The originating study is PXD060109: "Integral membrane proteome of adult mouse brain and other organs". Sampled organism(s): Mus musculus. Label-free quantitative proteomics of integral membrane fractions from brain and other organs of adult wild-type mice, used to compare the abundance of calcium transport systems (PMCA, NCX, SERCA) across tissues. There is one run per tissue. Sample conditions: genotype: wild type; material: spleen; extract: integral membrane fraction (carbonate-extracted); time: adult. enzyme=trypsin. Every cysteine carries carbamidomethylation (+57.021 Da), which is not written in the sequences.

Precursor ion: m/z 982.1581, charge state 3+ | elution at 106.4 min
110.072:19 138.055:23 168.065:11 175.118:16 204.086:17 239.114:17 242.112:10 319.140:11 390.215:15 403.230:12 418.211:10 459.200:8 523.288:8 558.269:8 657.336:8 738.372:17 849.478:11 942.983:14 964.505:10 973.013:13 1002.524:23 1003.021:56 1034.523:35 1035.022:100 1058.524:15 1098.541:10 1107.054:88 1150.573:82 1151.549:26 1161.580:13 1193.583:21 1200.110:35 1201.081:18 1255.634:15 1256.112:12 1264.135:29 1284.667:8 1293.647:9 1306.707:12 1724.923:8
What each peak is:
y1	175.118
y17^2	1058.524
y18^2	1107.054
y19^2	1150.573
y20^2	1200.110
y21^2	1264.135
b4	319.140
b5	418.211
y18-NH3^2	1098.541
y21-NH3^2	1255.634
b12-H2O	1151.549
a5	390.215
imm. H	110.072
Assignment: GFGGVQVSPPNENVVVHNPSRPWWER
Probability correct: 90%
Modifications: none
Chemical formula: C133H194N40O37
Theoretical neutral mass: 2943.4529 Da
Explained intensity: 42%
Neutral mass: 2943.452 Da